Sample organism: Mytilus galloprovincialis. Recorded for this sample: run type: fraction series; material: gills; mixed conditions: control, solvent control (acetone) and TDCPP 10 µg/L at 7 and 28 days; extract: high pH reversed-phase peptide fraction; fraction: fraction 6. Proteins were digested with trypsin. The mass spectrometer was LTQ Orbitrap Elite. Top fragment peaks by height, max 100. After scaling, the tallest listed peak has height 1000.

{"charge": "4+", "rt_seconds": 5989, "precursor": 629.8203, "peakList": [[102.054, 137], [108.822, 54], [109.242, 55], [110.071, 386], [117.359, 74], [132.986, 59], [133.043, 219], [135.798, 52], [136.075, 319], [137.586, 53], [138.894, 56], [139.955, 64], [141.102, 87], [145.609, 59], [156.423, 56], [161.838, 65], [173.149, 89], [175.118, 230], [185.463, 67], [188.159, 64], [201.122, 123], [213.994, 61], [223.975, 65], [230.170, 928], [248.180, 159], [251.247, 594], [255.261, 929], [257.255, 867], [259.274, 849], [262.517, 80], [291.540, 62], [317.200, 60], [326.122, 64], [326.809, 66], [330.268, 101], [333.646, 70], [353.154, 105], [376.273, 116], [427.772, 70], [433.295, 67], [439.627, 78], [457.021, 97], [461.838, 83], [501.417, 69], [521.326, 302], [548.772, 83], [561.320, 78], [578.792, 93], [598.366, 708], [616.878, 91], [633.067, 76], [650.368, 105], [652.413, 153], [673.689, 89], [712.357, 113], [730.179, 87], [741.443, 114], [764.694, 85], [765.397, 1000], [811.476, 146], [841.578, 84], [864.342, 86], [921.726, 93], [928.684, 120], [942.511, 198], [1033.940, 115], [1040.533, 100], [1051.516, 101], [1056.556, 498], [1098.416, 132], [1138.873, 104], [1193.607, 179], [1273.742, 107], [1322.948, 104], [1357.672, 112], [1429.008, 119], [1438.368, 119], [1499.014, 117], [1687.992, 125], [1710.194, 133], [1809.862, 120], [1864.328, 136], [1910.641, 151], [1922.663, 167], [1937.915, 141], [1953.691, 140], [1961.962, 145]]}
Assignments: 175.118 [y1]; 598.366 [y5]; 811.476 [y7]; 942.511 [y8]; 1056.556 [y9]; 1193.607 [y10]; 521.326 [b2]; 650.368 [b3]; 765.397 [b4]; 330.268 [a1]; 353.154 [int THN]; 102.054 [Imm-E]; 110.071 [Imm-H]; 133.043 [Imm-C(cam)]; 136.075 [Imm-Y]; 230.170 [cleaved tag]
First choice: K[+229.1629]YEDIC[+57.0215]PSTHNMNVPNVIR
Estimated confidence: 95%
Other possibilities: n/a
Molecular formula: C105[13C]4H175N30[15N]O33S2
Error: +0.3 ppm
Matched intensity: 37%
Cleavages seen: 9 of 18
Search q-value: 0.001
Species: Mytilus galloprovincialis
Measured neutral mass: 2515.252 Da